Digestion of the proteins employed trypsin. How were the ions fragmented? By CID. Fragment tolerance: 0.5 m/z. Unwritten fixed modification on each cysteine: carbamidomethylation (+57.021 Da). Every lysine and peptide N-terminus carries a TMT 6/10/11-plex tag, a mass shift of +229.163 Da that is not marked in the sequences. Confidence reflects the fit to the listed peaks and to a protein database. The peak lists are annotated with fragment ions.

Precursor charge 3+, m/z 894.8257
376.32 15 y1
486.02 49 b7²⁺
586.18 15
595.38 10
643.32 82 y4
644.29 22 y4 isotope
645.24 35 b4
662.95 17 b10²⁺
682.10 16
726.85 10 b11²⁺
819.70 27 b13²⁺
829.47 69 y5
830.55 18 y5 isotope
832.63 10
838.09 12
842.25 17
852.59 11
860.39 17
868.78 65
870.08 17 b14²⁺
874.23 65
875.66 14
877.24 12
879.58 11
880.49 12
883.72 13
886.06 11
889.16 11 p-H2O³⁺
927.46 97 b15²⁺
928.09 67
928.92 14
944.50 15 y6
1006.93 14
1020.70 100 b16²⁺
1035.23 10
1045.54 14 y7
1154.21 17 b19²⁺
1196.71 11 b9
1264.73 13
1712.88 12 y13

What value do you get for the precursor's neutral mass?
In daltons, 2681.455, from (m/z − 1.00728) × 3.

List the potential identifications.
GSRDPLDIIQQGQTDWPAVK (secure)

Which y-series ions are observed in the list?
y1, y4, y5, y6, y7 and y13.

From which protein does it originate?
Teneurin-2 (Tenm2, Q9WTS5), residues 871 to 890.

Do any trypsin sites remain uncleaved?
1: after R3.

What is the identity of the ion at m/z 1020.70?
Identity of m/z 1020.70: b16²⁺ - the first 16 residues (GSRDPLDIIQQGQTDW), charge 2+.